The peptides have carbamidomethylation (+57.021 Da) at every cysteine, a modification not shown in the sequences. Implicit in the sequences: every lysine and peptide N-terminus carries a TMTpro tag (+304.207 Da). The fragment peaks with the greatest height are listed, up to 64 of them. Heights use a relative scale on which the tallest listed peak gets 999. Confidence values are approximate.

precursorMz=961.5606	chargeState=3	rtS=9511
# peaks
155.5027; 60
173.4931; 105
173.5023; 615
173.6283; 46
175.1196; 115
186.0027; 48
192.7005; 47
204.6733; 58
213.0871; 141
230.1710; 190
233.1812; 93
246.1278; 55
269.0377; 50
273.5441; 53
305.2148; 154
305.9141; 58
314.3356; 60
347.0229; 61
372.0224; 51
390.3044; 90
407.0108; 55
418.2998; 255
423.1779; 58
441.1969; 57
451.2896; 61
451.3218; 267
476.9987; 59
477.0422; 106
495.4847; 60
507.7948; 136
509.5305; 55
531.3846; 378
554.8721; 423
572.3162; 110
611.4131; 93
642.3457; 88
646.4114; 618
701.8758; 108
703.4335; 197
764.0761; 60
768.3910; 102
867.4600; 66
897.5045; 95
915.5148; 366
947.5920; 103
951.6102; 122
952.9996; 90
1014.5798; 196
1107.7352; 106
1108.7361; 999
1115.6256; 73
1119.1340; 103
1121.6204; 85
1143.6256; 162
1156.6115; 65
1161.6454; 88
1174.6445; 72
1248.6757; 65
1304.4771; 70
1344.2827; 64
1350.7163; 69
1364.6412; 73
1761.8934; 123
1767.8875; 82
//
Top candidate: LLN(deam)GPDVETGTSTAIPQKK
Estimated confidence: 99%
Not ruled out: none found
Molecular formula: C109[13C]21H219N25[15N]6O40
Monoisotopic mass: 2881.6582 Da
Error: +0.6 ppm
Share of listed intensity explained: 53%
Backbone bonds with an ion: 10 of 18
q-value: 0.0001
Protein: Putative divalent cation/proton antiporter TMEM165 (Tmem165, P52875)
Position in protein: 209-227
Protein's organism: Mus musculus
Measured neutral mass: 2881.660 Da
Annotated peaks: 213.0871 [PD internal]; 305.2148 [cleaved tag]; 390.3044 [a1]; 418.2998 [b1]; 441.1969 [PDVE internal]; 451.3218 [y1]; 531.3846 [b2]; 554.8721 [y4++]; 611.4131 [y5++]; 646.4114 [b3]; 703.4335 [b4]; 897.5045 [b6-H2O]; 915.5148 [b6]; 1014.5798 [b7]; 1108.7361 [y4]; 1115.6256 [a8]; 1119.1340 [y16++]; 1143.6256 [b8]

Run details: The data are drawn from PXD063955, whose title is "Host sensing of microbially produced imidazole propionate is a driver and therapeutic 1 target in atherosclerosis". Source species: Mus musculus. Cells lysed in 2% SDS/TCEP buffer with protease and phosphatase inhibitors, boiled, clarified; protein digested and analysed by LC-MS/MS on an Orbitrap Fusion, likely isobaric-labelled multiplexes with peptide fractions. Proteolysis: trypsin. The instrument in this experiment was Orbitrap Fusion; ions were fragmented by HCD.